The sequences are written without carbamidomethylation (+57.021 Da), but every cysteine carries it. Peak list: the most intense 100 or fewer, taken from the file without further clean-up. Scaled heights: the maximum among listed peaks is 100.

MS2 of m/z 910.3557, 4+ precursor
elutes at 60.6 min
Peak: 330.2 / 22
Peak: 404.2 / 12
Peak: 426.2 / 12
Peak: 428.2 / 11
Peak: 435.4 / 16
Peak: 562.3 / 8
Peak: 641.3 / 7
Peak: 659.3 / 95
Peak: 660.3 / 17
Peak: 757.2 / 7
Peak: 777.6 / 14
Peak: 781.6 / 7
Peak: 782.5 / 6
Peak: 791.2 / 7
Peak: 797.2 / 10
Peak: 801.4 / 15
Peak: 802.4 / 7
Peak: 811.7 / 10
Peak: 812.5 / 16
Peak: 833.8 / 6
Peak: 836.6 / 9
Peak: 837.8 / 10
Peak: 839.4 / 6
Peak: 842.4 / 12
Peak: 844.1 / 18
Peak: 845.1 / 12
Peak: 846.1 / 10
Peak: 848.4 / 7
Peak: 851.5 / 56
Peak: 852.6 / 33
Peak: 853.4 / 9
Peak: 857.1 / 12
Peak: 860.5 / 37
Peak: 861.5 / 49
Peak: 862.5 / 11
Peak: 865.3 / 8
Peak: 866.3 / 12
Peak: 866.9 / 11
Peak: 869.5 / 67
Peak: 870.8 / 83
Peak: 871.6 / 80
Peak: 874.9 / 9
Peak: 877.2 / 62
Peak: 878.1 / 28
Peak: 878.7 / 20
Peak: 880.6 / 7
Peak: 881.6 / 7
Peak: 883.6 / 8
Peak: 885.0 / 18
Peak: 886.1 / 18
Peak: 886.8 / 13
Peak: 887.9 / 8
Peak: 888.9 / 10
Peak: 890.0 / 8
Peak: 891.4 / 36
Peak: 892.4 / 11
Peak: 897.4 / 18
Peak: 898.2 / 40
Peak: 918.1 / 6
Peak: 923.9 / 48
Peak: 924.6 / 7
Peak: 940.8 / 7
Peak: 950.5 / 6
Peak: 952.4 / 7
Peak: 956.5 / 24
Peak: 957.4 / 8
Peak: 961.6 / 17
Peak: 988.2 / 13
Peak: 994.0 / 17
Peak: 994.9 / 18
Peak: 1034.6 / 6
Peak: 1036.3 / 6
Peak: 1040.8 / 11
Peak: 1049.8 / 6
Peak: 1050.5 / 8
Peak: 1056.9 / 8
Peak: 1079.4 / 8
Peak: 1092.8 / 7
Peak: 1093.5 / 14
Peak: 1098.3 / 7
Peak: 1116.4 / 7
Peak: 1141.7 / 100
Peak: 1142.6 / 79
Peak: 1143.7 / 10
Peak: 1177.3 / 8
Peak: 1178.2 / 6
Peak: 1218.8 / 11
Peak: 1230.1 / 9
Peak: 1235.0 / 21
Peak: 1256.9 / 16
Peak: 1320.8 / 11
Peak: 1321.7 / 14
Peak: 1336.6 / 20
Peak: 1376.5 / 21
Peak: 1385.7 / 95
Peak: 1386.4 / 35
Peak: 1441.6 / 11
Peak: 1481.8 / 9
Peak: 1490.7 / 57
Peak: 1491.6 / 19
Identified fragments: 404.2 -> y_4, 562.3 -> y_6, 659.3 -> y_7, 869.5 -> y_9, 435.4 -> y_9^2, 833.8 -> y_15^2, 891.4 -> y_16^2, 1256.9 -> b_21^2, 1320.8 -> b_22^2, 1385.7 -> b_23^2, 641.3 -> y_7-H2O, 842.4 -> y_16-H3PO4^2, 757.2 -> b_7-H2O, 880.6 -> b_16-H3PO4^2, 1336.6 -> b_23-H3PO4^2, 1376.5 -> b_23-H2O^2, 330.2 -> y_3-NH3 or y_7^2
Peptide: SQSELDDQHDYDS(+79.97)VASDEDT(+79.97)DQEPLPSAGATR
ID confidence: less likely, 30%
Alternative assignments: SQS(+79.97)ELDDQHDYDSVASDEDT(+79.97)DQEPLPSAGATR (less likely, 15%); SQSELDDQHDYDSVAS(+79.97)DEDT(+79.97)DQEPLPSAGATR (less likely, 10%); S(+79.97)QSELDDQHDYDSVASDEDT(+79.97)DQEPLPSAGATR (less likely, 10%); none of these (less likely, 35%)
Positional isomers that this scan does not fully resolve.

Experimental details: Sample species: Mus musculus. Hippocampus lysed in 2% SDS with protease/phosphatase inhibitors, FASP digestion with LysC/trypsin, C18 desalting, TiO2 phosphopeptide enrichment; 300 ng injected, randomized; NanoAcquity UPLC with Orbitrap Elite LC-MS/MS. Conditions of this sample: material: hippocampus; time: 9 months of age; extract: TiO2-enriched phosphopeptides. The protease here was trypsin. Instrument: LTQ Orbitrap Elite (fragmentation by CID). Low-resolution MS/MS; allow 0.5 m/z on fragment masses.